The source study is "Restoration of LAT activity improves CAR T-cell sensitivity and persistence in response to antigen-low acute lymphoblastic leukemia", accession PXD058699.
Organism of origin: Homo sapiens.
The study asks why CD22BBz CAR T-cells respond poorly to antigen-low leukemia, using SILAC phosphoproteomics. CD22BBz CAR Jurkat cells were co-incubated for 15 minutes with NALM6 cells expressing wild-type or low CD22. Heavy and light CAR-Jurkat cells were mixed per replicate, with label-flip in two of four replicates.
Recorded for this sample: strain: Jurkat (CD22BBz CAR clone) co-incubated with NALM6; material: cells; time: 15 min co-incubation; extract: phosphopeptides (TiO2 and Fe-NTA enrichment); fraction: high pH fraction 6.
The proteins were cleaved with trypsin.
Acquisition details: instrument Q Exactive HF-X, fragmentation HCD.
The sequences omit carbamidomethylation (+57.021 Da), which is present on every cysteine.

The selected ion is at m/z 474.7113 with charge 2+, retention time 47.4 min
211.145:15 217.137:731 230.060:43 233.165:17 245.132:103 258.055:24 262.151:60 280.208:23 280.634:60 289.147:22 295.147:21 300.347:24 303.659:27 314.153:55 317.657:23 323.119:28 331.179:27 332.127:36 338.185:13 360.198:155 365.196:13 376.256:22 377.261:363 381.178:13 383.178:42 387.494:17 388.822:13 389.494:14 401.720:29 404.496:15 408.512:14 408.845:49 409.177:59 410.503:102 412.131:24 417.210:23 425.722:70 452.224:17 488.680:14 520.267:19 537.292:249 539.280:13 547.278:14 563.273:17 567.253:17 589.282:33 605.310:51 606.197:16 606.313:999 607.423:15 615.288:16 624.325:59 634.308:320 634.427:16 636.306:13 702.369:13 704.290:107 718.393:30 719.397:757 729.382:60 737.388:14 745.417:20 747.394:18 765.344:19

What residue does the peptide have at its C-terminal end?
Arginine, i.e. R.

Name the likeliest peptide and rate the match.
- MLS(ph)CPVR(+6) | 0.99

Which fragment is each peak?
ion	m/z
y2 +VR(+6)	280.208
y3 +P	377.261
y4 +C	537.292
y5 +S(ph)	704.290
b2 +ML	245.132
b3 +S(ph)	412.131
y4-17	520.267
y5-98	606.313
y5-98^2+	303.659
y6-98	719.397
b3-98	314.153
a2	217.137
precursor-98^2+	425.722